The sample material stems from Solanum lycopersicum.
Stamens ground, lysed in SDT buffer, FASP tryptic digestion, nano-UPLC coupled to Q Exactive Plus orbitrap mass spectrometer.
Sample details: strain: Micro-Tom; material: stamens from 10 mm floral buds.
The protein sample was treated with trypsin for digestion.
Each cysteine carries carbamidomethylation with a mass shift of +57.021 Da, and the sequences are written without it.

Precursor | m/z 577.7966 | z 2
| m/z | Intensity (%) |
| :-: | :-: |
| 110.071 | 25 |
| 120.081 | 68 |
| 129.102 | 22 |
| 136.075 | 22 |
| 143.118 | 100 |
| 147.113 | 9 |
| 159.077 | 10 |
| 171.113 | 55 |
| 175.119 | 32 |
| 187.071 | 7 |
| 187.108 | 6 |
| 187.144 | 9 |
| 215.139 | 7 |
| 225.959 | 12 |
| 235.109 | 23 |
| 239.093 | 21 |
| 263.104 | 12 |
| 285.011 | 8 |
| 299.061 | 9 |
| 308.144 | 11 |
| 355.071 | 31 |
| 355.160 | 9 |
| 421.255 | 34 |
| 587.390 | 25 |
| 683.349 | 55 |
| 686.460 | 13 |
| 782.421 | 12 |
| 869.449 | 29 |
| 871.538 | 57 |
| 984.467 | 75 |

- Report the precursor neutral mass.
  Computed: 1153.579 Da. Method: (m/z − 1.00728) × 2.

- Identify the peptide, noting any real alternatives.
  AVDSVFDFVR (confidence 99%)

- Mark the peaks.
  a(2) = 143.118, y(8) = 984.467, F immonium = 120.081, y(5) = 683.349, b(2) = 171.113, y(3) = 421.255, y(1) = 175.119, y(7) = 869.449, FD-CO internal = 235.109, y(6) = 782.421, FD internal = 263.104, b(4)-H2O = 355.160, SV internal = 187.108

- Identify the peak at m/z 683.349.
  m/z 683.349 is assigned as y(5), that is, the last 5 residues (FDFVR), charge 1+.

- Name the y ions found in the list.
  y1, y3, y5, y6, y7 and y8.

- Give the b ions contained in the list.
  b2.

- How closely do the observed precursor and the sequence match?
  A theoretical m/z of 577.7957 puts the error at +1.6 ppm.